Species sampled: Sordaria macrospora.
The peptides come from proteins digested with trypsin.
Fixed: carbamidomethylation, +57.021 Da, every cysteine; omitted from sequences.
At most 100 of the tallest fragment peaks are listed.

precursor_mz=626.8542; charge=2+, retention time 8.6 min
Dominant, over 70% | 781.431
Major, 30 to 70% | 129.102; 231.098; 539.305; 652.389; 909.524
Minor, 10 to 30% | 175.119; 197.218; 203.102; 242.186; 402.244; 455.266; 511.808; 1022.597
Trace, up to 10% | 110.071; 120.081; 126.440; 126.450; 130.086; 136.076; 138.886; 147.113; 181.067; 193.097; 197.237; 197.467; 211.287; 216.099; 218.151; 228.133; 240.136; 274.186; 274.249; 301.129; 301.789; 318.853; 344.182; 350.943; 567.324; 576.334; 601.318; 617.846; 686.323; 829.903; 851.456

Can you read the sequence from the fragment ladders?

For precursor m/z 626.8542 and charge 2+: neutral mass 1251.694 Da.

The y series goes from the C-terminus, and its starting value is water plus a proton (19.018):
y1 175.119: +156.101 = R
y2 274.186: +99.067 = V
y3 402.244: +128.058 = Q
y4 539.305: +137.061 = H
y5 652.389: +113.084 = L/I
y6 781.431: +129.042 = E
y7 909.524: +128.093 = K
y8 1022.597: +113.073 = L/I
Last y ion to whole peptide (MH+): 230.10 = a gap that may be E + T, or M + V (this step gives no order)

b ladder, read from the N-terminal end, beginning with a proton (1.007):
b2 231.098: +230.091 = a gap that may be E + T, or M + V (this step gives no order)
b3 344.182: +113.084 = L/I
b5 601.318: +257.136 = a gap that may be A + W, or E + K, or R + T (this step gives no order)
b7 851.456: +250.138 = a gap that may be H + L/I (this step gives no order)
How far from the last b ion to MH+ minus water? 383.23 = residues left unassigned

Together the steps give [230.091 Da]LKELHQVR, with each open stretch written as its mass. Read L as L or I.

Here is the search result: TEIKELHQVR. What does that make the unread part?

The gap of 230.091 is TE, calculated 230.090.
Calculated mass 1251.694 Da; observed 1251.694 Da.

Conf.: 99%
Explained peaks: 110.07 (Imm-H), 175.12 (y1), 203.10 (a2), 228.13 (int QV), 231.10 (b2), 242.19 (int IK), 274.19 (y2), 344.18 (b3), 402.24 (y3), 455.27 (y7++), 511.81 (y8++), 539.31 (y4), 567.32 (y9-H2O++), 576.33 (y9++), 601.32 (b5), 617.85 (precursor-H2O++), 652.39 (y5), 781.43 (y6), 851.46 (b7), 909.52 (y7), 1022.60 (y8)